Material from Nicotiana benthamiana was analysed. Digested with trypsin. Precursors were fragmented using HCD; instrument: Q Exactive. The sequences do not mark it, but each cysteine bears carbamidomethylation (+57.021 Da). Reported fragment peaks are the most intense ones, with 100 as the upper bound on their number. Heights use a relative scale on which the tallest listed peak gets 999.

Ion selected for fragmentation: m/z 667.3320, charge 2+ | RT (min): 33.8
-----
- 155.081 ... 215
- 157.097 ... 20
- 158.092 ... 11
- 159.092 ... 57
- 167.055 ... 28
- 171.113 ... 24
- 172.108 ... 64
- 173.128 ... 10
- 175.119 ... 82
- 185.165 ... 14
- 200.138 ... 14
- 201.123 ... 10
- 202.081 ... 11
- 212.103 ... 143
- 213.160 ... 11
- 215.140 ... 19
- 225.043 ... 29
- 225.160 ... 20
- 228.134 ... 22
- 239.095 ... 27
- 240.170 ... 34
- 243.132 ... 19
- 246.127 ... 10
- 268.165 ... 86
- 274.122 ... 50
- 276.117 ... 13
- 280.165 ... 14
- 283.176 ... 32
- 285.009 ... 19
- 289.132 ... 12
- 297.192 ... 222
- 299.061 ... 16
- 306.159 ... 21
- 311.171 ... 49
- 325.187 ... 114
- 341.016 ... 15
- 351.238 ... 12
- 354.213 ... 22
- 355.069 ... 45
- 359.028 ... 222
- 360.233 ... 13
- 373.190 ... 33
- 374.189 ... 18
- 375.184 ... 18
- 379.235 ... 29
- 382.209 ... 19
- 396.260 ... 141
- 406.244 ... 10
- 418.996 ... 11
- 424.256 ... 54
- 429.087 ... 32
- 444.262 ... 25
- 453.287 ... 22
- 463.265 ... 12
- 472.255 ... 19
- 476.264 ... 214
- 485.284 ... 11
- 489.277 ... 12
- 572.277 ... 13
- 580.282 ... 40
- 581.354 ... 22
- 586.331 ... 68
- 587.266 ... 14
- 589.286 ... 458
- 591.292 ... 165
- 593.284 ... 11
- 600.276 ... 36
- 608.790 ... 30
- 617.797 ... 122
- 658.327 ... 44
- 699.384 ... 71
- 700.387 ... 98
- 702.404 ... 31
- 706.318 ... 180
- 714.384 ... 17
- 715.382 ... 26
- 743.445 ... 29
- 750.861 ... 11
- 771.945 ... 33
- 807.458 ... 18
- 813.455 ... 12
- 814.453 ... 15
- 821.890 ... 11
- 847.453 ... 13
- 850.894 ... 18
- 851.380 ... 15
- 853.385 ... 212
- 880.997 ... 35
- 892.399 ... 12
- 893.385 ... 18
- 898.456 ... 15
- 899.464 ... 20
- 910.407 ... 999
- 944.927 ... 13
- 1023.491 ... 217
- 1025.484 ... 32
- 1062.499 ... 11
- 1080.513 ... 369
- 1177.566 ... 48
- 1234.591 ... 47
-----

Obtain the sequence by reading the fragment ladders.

Precursor m/z 667.3320 at 2+ works out to 1332.649 Da neutral mass.

y ladder (C-terminus first), start = water + proton (19.018):
y1 175.119: +156.101 = R
y2 306.159: +131.040 = M
y4 476.264: +170.105 = a gap that could be A + V, or G + L/I
y5 591.292: +115.028 = D
y6 706.318: +115.026 = D
y7 853.385: +147.067 = F
y8 910.407: +57.022 = G
y9 1023.491: +113.084 = L/I
y10 1080.513: +57.022 = G
y11 1177.566: +97.053 = P
y12 1234.591: +57.025 = G
Last y ion to MH+: 99.07 = V

For the b series, read from the N-terminus and start from a proton (1.007):
b? 157.097: +156.090 = a gap that could be R, or G + V
b? 311.171: +154.074 = a gap that could be G + P
b? 424.256: +113.085 = L/I

Combined: VGPGLGFDD<gap 170.105>MR. These steps give only the mass of each gap. L = Leu or Ile.

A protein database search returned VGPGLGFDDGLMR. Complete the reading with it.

GL weighs 170.106, for the gap of 170.105.
The whole peptide comes to 1332.650 Da, against 1332.649 measured.

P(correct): 99%
What each peak is: 155.081 (internal GP), 157.097 (b2), 158.092 (y1-NH3), 171.113 (internal GL), 175.119 (y1), 212.103 (internal GPG), 228.134 (internal GLG), 268.165 (internal PGL), 283.176 (a4), 289.132 (y2-NH3), 306.159 (y2), 311.171 (b4), 325.187 (internal GPGL), 396.260 (a5), 406.244 (b5-H2O), 424.256 (b5), 463.265 (b6-H2O), 472.255 (internal PGLGF), 476.264 (y4), 580.282 (y11-H2O^2+), 589.286 (y11^2+), 591.292 (y5), 608.790 (y12-H2O^2+), 617.797 (y12^2+), 658.327 (p-H2O^2+), 706.318 (y6), 853.385 (y7), 892.399 (y8-H2O), 893.385 (y8-NH3), 910.407 (y8), 1023.491 (y9), 1062.499 (y10-H2O), 1080.513 (y10), 1177.566 (y11), 1234.591 (y12)